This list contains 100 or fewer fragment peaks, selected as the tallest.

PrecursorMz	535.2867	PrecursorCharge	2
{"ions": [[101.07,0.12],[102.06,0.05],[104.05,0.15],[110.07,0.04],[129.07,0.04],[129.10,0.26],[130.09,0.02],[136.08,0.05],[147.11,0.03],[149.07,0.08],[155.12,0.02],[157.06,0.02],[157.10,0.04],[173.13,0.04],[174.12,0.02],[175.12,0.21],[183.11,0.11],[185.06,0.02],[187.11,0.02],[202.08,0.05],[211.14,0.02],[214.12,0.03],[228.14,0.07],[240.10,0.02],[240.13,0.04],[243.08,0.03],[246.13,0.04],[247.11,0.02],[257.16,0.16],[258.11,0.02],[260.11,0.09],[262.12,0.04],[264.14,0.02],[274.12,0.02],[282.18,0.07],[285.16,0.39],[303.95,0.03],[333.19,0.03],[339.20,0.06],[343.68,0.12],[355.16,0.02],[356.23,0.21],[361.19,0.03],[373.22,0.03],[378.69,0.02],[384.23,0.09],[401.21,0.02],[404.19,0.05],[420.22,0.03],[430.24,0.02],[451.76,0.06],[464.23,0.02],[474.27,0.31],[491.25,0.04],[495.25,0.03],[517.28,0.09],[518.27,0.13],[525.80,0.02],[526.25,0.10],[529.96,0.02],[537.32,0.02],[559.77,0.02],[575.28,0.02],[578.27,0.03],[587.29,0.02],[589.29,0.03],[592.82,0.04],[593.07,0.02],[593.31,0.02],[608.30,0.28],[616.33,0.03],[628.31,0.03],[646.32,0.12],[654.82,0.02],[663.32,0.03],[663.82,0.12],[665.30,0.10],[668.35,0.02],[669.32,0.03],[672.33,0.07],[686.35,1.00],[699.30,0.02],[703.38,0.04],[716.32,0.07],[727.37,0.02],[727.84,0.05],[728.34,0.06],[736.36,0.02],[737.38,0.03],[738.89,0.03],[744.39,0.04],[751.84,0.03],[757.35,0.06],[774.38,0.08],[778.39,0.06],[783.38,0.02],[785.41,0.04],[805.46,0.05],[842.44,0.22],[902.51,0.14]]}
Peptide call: GAVGVPDTPTR
Confidence in the match: high, 99%
Alternatives: -
PTMs: none
Formula: C45H76N14O16
Cleavages seen: 8 of 10
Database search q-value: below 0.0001
From protein: Integrin beta-4 (Itgb4, A2A863)
Protein positions: 1519-1529
Protein's organism: Mus musculus
Precursor neutral mass: 1068.559 Da
Order not fixed by the main ion series: G1-A2, P9-T10
What each peak is:
a2	101.07
b2	129.07
y1	175.12
b3	228.14
a4	257.16
b4	285.16
y6(2+)	343.68
a5	356.23
y3	373.22
b5	384.23
y4	474.27
y5	589.29
y6-NH3	669.32
y6	686.35
y8	842.44

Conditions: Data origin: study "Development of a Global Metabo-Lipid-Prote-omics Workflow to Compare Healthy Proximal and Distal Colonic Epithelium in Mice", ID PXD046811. Organism(s): Mus musculus. Sample details: genotype: wild type; health: healthy. The protease here was trypsin. Data were collected with HCD fragmentation on Q Exactive HF-X.